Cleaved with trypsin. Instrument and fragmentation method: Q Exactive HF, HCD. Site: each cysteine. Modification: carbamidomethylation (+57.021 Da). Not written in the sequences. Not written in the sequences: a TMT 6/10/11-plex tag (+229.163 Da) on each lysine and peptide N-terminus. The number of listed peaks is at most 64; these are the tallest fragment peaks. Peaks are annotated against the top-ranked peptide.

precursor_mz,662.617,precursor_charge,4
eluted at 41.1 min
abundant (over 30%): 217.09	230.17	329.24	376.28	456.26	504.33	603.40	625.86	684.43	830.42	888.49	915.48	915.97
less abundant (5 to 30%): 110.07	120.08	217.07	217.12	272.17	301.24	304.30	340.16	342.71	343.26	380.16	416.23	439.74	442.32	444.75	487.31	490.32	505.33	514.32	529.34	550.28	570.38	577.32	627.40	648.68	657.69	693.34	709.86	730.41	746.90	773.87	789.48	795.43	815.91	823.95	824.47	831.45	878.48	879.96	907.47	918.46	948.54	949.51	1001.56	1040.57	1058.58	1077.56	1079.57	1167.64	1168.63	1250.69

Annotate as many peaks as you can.
imm(H) at 110.07, whole tag at 230.17, internal-PGGQ at 340.16, y(1) at 376.28, y(2) at 490.32, b(4) at 514.32, y(3) at 603.40, y(9)^2+ at 625.86, b(5) at 627.40, b(6) at 684.43, y(12)^2+ at 746.90, y(13)^2+ at 795.43, y(14)^2+ at 823.95, b(7) at 831.45, b(8) at 888.49, b(9) at 1001.56, y(7) at 1040.57, b(10) at 1058.58, b(21)^2+ at 1079.57, y(9) at 1250.69

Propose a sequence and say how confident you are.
{"GLGGIGM[+15.9949]GLGPGGQPIDANHLNK": "firm, 99%"}